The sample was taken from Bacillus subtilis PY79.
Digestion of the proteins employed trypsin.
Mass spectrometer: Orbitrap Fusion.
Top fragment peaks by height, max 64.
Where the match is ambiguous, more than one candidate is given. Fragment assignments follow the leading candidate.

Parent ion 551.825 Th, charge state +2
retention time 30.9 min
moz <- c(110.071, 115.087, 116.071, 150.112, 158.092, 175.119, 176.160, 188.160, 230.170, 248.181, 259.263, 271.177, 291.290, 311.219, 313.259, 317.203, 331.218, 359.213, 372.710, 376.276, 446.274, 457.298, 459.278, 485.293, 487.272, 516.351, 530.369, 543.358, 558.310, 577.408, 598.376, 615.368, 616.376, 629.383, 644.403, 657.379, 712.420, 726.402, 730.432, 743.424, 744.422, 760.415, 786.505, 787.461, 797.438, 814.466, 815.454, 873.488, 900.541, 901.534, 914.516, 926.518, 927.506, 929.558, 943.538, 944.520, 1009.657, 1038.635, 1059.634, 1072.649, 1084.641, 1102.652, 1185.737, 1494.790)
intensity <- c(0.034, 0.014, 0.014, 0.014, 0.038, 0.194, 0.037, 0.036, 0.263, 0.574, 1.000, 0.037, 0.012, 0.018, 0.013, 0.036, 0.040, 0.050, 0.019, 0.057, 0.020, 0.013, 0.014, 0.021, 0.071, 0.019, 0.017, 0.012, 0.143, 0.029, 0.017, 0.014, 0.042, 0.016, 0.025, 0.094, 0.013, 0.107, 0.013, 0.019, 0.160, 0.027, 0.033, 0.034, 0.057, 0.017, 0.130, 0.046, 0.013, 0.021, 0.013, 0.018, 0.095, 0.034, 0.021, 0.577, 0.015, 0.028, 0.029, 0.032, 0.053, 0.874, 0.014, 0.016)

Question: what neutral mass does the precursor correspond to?
1101.635 Da, which is the difference m/z − 1.00728 multiplied by 2.

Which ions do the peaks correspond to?
230.170 [whole tag], 175.119 [y_1], 558.310 [b_3], 815.454 [b_6], 726.402 [b_5-H2O], 657.379 [b_4], 487.272 [b_2], 797.438 [b_6-H2O], 359.213 [b_1], 616.376 [y_6], 331.218 [a_1], 158.092 [y_1-NH3], 271.177 [y_2-NH3], 446.274 [y_4], 629.383 [a_4], 459.278 [a_2]

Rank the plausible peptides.
[TMT6plex]-EQAVSALR
Certainty: high

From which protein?
ATP synthase subunit b (atpF, P37814), residues 124 to 131.